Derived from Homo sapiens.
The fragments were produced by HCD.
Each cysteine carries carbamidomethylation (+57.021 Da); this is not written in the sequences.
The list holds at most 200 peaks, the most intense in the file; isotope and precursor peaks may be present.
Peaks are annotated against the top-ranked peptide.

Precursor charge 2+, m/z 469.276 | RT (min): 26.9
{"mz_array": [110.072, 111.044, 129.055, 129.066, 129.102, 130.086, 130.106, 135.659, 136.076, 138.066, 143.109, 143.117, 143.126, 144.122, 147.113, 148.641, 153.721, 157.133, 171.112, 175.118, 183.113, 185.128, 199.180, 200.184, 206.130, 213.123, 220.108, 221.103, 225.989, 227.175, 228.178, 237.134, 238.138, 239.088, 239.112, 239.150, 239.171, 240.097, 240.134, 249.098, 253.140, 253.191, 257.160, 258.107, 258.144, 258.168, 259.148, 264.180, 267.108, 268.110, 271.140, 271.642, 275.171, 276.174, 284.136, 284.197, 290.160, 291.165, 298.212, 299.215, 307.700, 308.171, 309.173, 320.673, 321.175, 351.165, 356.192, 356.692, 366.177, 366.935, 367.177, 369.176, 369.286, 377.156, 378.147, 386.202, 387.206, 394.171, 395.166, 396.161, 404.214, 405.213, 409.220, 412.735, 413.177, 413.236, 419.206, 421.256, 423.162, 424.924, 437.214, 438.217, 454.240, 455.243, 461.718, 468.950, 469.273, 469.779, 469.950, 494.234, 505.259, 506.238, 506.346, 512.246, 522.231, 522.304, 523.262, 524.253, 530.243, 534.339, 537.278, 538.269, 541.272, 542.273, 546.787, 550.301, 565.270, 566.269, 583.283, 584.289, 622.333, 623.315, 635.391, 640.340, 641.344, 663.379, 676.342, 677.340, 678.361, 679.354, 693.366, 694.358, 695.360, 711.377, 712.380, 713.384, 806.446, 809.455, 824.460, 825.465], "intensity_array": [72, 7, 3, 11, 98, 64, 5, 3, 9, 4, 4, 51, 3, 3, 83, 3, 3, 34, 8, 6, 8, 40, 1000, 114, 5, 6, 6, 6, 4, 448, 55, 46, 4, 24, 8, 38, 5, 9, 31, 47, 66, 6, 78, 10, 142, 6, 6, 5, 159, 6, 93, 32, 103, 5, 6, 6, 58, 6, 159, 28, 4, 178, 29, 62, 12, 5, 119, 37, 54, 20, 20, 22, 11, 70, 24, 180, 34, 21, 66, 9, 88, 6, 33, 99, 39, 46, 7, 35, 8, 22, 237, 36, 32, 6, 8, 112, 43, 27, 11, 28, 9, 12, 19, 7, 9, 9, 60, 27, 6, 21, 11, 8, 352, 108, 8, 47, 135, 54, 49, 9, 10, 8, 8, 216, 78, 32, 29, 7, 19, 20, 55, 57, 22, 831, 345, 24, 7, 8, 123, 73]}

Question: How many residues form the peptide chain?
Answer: Residue count: 8.

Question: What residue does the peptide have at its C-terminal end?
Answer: K, lysine.

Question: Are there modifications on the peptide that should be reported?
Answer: No, none to report.

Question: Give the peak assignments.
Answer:
147.113 → y1
275.171 → y2
404.214 → y3
541.272 → y4
271.140 → y4(2+)
640.340 → y5
320.673 → y5(2+)
711.377 → y6
356.192 → y6(2+)
824.460 → y7
412.735 → y7(2+)
227.175 → b2
298.212 → b3
534.339 → b5
663.379 → b6
129.102 → y1-H2O
130.086 → y1-NH3
257.160 → y2-H2O
258.144 → y2-NH3
386.202 → y3-H2O
523.262 → y4-H2O
622.333 → y5-H2O
623.315 → y5-NH3
693.366 → y6-H2O
806.446 → y7-H2O
199.180 → a2
506.346 → a5
469.273 → parent(2+)
143.117 → internal AV-CO
157.133 → internal LA-CO
171.112 → internal AV
185.128 → internal LA
237.134 → internal VH
239.112 → internal HE-CO
240.097 → internal EQ-H2O
249.098 → internal HE-H2O
258.107 → internal EQ
267.108 → internal HE
284.197 → internal LAV
308.171 → internal AVH
366.177 → internal VHE
377.156 → internal HEQ-H2O
395.166 → internal HEQ
421.256 → internal LAVH
437.214 → internal AVHE
494.234 → internal VHEQ
110.072 → imm H
130.106 → y1-H2O+i
144.122 → internal AV-CO+i
200.184 → a2+i
228.178 → b2+i
238.138 → internal VH+i
259.148 → y2-NH3+i
268.110 → internal HE+i
271.642 → y4(2+)+i
276.174 → y2+i
299.215 → b3+i
309.173 → internal AVH+i
321.175 → y5(2+)+i
356.692 → y6(2+)+i
367.177 → internal VHE+i
387.206 → y3-H2O+i
405.213 → y3+i
413.236 → y7(2+)+i
438.217 → internal AVHE+i
469.779 → parent(2+)+i
542.273 → y4+i
641.344 → y5+i
712.380 → y6+i
713.384 → y6+2i
825.465 → y7+i

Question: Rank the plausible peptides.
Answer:
1) LLAVHEQK 99%

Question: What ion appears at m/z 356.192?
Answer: Assignment for m/z 356.192: y6(2+), i.e. the last 6 residues (AVHEQK), charge 2+.

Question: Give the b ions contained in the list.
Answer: b2, b3, b5 and b6.

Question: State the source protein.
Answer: Putative ankyrin repeat domain-containing protein 26-like protein (ANKRD26P1, Q6NSI1), residues 187 to 194.

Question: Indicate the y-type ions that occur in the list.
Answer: y1, y2, y3, y4, y5, y6 and y7.